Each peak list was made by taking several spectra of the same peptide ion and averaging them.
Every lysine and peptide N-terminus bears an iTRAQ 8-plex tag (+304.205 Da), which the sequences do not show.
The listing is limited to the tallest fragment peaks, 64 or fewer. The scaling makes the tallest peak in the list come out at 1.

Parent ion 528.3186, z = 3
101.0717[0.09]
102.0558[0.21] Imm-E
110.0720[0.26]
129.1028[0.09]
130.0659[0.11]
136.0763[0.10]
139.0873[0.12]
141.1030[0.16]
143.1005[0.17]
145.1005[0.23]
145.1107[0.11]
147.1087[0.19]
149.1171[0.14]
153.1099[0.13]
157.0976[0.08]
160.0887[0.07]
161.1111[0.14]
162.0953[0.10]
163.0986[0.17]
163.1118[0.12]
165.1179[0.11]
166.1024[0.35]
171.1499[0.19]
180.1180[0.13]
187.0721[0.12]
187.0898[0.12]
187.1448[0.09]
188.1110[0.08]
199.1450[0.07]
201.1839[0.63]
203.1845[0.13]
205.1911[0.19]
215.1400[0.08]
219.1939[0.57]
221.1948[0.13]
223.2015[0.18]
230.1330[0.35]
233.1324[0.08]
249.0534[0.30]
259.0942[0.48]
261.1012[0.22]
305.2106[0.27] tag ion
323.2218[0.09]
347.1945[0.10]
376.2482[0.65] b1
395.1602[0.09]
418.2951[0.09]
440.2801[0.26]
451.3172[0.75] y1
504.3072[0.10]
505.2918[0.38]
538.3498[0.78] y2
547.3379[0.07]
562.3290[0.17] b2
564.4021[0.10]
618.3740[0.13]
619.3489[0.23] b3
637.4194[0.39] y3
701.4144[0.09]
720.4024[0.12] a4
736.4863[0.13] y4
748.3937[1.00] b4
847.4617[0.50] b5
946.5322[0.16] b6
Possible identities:
- AWGEVVVSK	0.99
Theoretical neutral mass: 1581.9340 Da | Intensity explained: 38% | Bonds covered: 8 of 8 | Organism: Escherichia coli | Stretches of unproven order: none

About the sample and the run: The analysed material came from Escherichia coli. Note that fragmentation was by HCD.